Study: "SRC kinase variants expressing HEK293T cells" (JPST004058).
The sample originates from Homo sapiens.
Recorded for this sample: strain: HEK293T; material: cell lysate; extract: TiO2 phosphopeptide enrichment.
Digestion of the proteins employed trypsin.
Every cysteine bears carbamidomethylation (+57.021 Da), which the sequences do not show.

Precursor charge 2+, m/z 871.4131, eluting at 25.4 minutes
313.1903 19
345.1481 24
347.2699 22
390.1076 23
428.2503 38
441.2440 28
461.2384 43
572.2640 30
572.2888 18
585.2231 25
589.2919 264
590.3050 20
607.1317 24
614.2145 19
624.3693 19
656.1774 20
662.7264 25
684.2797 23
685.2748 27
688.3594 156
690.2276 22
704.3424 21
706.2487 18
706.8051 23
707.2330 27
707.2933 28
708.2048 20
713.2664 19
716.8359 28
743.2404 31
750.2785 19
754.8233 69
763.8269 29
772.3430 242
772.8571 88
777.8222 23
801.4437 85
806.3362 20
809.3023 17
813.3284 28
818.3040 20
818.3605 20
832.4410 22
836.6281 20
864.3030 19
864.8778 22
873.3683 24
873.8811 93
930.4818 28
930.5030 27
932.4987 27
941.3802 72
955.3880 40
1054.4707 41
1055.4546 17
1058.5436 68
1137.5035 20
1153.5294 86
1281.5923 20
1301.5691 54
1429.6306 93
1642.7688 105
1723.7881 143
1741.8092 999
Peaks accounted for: [(313.1903, "b3"), (441.2440, "b4"), (461.2384, "y4"), (572.2640, "y5-NH3"), (589.2919, "y5"), (684.2797, "b5"), (688.3594, "y6"), (706.8051, "y11-NH3++"), (763.8269, "y12-NH3++"), (772.3430, "y12++"), (801.4437, "y7"), (930.4818, "y8"), (941.3802, "b7"), (1054.4707, "b8"), (1058.5436, "y9"), (1153.5294, "b9"), (1281.5923, "b10"), (1301.5691, "y10"), (1429.6306, "y11"), (1642.7688, "y13"), (1741.8092, "prec")]
Likeliest peptide: VVNQY[Phospho]QELVQNEAK, probability 0.99
Elemental formula: C72H117N20O28P
Calculated monoisotopic mass: 1740.8084 Da
Share of listed intensity explained: 66%
Backbone bonds with an ion: 10 of 13
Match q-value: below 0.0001
Protein: Transcription factor SPT20 homolog (SUPT20H, Q8NEM7)
Position in protein: 405-418
Species: Homo sapiens
Residues whose order the peaks leave open: N11-K14